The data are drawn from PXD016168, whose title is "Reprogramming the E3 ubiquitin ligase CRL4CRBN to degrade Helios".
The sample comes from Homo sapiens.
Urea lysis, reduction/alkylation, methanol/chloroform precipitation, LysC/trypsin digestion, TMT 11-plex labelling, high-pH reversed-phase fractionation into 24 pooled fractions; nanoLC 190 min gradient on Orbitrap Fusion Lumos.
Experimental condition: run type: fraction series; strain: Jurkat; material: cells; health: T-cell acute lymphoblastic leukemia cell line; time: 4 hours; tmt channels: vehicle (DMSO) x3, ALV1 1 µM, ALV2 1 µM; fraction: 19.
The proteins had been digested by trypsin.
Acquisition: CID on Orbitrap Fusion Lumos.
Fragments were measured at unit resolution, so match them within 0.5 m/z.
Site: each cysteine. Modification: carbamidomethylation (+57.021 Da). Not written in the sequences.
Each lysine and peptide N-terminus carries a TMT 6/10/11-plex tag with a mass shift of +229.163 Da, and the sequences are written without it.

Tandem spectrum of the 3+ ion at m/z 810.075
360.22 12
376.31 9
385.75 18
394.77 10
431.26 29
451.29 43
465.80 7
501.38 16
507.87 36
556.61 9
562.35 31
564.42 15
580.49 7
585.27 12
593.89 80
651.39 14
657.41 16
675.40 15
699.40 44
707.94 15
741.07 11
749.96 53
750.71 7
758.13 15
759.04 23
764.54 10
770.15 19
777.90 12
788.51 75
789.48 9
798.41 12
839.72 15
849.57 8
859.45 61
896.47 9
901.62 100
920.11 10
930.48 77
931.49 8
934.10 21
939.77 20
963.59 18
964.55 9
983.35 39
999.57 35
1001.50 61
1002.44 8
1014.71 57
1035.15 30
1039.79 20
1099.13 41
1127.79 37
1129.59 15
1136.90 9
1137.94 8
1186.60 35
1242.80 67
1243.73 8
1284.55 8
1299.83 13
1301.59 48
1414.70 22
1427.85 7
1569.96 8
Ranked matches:
#1 CSPTLLLLN(deam)GQAACHMAQGR: 99%
Modified residues: deamidation on N9 | Intensity explained: 81% | Backbone bonds with an ion: 15 of 19 | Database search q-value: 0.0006 | From protein: Coatomer subunit epsilon (COPE, O14579) | Location: 212-231 | Precursor neutral mass: 2427.203 Da | Order not shown by the fragments: C1-T4, G19-R20
Annotation: 360.22: y3; 394.77: b5^2+; 431.26: y4; 451.29: b6^2+; 465.80: y8^2+; 501.38: y9^2+; 507.87: b7^2+; 562.35: y5; 564.42: b8^2+; 593.89: y11^2+; 651.39: y12^2+; 657.41: b4-H2O; 675.40: b4; 699.40: y6; 707.94: y13^2+; 741.07: b12-H2O^2+; 749.96: b12^2+; 764.54: y14^2+; 788.51: b5; 789.48: b5 iso1; 859.45: y7; 901.62: b6; 930.48: y8; 931.49: y8 iso1; 934.10: b15^2+; 999.57: b16^2+; 1001.50: y9; 1002.44: y9 iso1; 1014.71: b7; 1035.15: b17^2+; 1099.13: b18^2+; 1127.79: b8 or b19^2+; 1129.59: y10; 1186.60: y11; 1242.80: b9; 1243.73: b9 iso1; 1284.55: y12-NH3; 1299.83: b10; 1301.59: y12; 1414.70: y13; 1427.85: b11; 1569.96: b13